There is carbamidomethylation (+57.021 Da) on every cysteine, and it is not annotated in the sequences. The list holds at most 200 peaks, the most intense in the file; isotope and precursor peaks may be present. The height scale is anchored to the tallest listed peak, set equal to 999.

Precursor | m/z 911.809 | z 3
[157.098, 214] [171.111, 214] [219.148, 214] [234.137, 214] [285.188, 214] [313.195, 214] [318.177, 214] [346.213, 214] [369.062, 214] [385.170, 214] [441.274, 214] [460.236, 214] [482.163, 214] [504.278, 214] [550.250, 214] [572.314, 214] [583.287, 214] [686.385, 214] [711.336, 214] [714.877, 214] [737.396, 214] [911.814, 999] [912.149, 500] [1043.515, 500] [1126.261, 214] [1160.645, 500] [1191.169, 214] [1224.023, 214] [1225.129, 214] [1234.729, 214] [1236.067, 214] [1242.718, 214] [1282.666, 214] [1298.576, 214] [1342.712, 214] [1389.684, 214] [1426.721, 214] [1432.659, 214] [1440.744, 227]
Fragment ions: y4 at 460.236, y21++ at 1225.129, b2 at 157.098, b3 at 285.188, y11-H2O++ at 583.287, prec+++ at 911.814, prec+++ 13C at 912.149
Ranking: {"VGKYDNIEILYNKFVSGVSFEPSK": "60%"}
Measured neutral mass: 2732.405 Da

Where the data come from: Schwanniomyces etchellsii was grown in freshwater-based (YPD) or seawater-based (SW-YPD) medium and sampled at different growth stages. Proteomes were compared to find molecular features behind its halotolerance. Experimental condition: organism: Schwanniomyces etchellsii; strain: CECT 11406; material: yeast cells. The digesting enzyme was trypsin. Analysis was carried out on TripleTOF 6600+.